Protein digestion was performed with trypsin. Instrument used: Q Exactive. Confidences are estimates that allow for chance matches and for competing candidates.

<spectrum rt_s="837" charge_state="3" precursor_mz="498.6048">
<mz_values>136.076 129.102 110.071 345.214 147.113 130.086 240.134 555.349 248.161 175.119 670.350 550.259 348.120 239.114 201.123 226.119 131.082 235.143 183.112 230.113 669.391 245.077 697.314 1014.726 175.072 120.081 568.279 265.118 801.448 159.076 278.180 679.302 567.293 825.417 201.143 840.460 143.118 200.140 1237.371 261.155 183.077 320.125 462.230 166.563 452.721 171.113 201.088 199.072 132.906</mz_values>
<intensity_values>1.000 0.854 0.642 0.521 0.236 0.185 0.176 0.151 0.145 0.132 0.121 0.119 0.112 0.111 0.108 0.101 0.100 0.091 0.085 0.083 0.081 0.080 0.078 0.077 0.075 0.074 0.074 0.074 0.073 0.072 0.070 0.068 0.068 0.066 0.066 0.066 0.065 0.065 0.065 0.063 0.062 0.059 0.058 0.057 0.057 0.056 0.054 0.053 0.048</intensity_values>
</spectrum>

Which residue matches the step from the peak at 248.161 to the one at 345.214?
The gap amounts to 97.053; the matching residue is proline (P) at residue mass 97.053.

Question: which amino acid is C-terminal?
Lysine, K.

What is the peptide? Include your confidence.
HTETVEKNPLPTK
Conf.: 0.99

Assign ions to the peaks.
y1: 147.11
y2: 248.16
y3: 345.21
y5: 555.35
y5^2: 278.18
y6: 669.39
b2: 239.11
b5: 568.28
b6: 697.31
b7: 825.42
y1-18: 129.10
y1-17: 130.09
y12-17^2: 670.35
b5-18: 550.26
b6-18: 679.30
H immonium: 110.07